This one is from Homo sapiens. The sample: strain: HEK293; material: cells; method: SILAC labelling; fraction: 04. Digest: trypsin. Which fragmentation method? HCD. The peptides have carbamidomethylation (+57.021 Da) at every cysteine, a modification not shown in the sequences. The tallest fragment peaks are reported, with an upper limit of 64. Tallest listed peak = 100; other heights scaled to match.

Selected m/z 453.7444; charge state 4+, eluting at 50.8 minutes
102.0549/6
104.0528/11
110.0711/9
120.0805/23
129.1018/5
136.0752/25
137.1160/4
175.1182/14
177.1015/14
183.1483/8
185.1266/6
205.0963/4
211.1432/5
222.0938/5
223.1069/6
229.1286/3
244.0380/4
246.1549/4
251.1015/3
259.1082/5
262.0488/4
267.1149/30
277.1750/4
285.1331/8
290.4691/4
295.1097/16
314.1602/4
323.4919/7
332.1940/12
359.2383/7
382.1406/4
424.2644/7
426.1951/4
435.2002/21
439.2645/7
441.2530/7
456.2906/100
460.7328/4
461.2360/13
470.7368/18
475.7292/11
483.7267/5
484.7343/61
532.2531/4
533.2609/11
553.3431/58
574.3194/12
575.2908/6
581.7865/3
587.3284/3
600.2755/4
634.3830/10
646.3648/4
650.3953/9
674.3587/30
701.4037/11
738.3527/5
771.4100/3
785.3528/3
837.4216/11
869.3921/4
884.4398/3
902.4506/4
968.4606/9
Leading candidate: MYSYPARVPPPPPIAR
Est. probability: 0.99
Mass error: -3.7 ppm | Intensity explained: 64% | Bonds covered: 12 of 15 | Source protein: Heterogeneous nuclear ribonucleoproteins C1/C2 (HNRNPC, P07910) | Protein positions: 136-151 | Organism: Homo sapiens
Fragment assignments: Imm-M = 104.0528, Imm-Y = 136.0752, y1+ = 175.1182, internal PI-CO = 183.1483, internal IA = 185.1266, internal PI = 211.1432, internal YS-CO = 223.1069, y2-NH3+ = 229.1286, y2+ = 246.1549, internal YS = 251.1015, a2+ = 267.1149, y5++ = 277.1750, b2+ = 295.1097, y3+ = 359.2383, b3+ = 382.1406, internal PARV = 424.2644, b7-H2O++ = 426.1951, b7++ = 435.2002, y4-NH3+ = 439.2645, y4+ = 456.2906, b8-H2O++ = 475.7292, b8++ = 484.7343, b9++ = 533.2609, y5+ = 553.3431, b10++ = 581.7865, y12++ = 634.3830, y6+ = 650.3953, b7+ = 869.3921, b8+ = 968.4606